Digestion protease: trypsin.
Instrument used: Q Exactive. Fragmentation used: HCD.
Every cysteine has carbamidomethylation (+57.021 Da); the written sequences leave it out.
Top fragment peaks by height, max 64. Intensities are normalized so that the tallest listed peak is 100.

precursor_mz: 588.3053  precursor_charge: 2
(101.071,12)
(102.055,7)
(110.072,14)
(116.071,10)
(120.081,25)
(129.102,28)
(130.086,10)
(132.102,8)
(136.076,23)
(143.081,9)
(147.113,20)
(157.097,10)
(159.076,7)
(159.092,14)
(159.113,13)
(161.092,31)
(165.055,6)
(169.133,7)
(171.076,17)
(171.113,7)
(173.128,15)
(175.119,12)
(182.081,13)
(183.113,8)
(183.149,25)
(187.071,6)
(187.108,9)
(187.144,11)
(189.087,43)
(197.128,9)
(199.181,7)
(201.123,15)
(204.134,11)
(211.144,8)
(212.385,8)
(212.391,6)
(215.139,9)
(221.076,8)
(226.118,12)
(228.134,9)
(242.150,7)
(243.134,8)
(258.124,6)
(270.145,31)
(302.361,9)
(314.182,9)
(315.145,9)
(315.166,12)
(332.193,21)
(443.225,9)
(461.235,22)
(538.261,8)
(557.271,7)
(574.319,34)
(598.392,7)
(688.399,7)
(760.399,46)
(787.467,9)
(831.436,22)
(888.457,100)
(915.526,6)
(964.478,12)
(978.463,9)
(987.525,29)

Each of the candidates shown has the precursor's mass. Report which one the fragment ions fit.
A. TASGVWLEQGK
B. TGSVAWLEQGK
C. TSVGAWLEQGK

(C)
Number of matched b and y ions: 6 for A, 8 for B and 10 for C.

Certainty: 0.99
Annotated peaks: 101.071 imm Q, 102.055 imm E, 129.102 y1-H2O, 130.086 y1-NH3, 147.113 y1, 157.097 int. VG, 159.092 imm W, 161.092 a2, 171.076 b2-H2O, 187.108 y2-NH3, 189.087 b2, 204.134 y2, 215.139 int. LE-CO, 228.134 int. VGA, 243.134 int. LE, 258.124 int. AW, 270.145 b3-H2O, 314.182 y3-H2O, 315.145 int. GAW, 315.166 y3-NH3, 332.193 y3, 443.225 y4-H2O, 461.235 y4, 557.271 int. WLEQ, 574.319 y5, 760.399 y6, 831.436 y7, 888.457 y8, 987.525 y9